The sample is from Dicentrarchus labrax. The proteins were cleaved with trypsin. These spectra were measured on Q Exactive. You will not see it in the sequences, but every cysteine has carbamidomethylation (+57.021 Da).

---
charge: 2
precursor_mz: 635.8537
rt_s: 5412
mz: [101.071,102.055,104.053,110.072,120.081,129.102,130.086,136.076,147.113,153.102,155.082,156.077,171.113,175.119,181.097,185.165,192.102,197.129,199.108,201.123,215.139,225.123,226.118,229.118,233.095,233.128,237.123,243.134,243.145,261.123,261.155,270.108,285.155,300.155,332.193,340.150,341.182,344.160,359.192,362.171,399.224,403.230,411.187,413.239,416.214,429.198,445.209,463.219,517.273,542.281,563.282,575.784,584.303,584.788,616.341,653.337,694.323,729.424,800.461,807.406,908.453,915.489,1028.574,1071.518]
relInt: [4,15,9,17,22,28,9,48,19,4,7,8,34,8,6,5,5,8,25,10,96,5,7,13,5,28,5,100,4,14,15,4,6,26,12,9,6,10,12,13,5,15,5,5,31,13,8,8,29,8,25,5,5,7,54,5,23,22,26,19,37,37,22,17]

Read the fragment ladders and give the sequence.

The neutral mass calculated from the precursor m/z 635.8537 and charge 2+ is 1269.693 Da.

y ladder as read from the C-terminus, with water plus a proton (19.018) as the base:
y1 147.113: +128.095 = K
y2 261.155: +114.042 = N
y3 332.193: +71.038 = A
y4 403.230: +71.037 = A
y5 517.273: +114.043 = N
y6 616.341: +99.068 = V
y7 729.424: +113.083 = L/I
y8 800.461: +71.037 = A
y9 915.489: +115.028 = D
y10 1028.574: +113.085 = L/I
What remains between the final y ion and the whole peptide (MH+)? 242.13 = a gap (could be E + L/I, or K + N, in either order)

b series, read from the N-terminus, starting from a proton (1.007):
b2 243.134: +242.127 = a gap (could be E + L/I, or K + N, in either order)
b ion 542.281: +299.147 = a gap (could be L/I + W, in either order)

That gives <gap 242.127>LDALVNAANK; these steps do not settle the rest. L stands for leucine or isoleucine, which have the same mass.

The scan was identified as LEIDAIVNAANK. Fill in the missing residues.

- LE: calculated 242.127, observed 242.127
The peptide's calculated mass is 1269.693 Da.

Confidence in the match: high, 99%
Identified fragments:
102.055 immonium E
129.102 y1-18
130.086 y1-17
147.113 y1
201.123 internal-ID-28
215.139 a2
225.123 b2-18
229.118 internal-ID
243.134 b2
243.145 y2-18
261.155 y2
285.155 internal-VNA
300.155 internal-IDA
332.193 y3
399.224 internal-DAIV
403.230 y4
413.239 internal-IDAI
429.198 internal-EIDA
517.273 y5
542.281 b5
616.341 y6
729.424 y7
800.461 y8
915.489 y9
1028.574 y10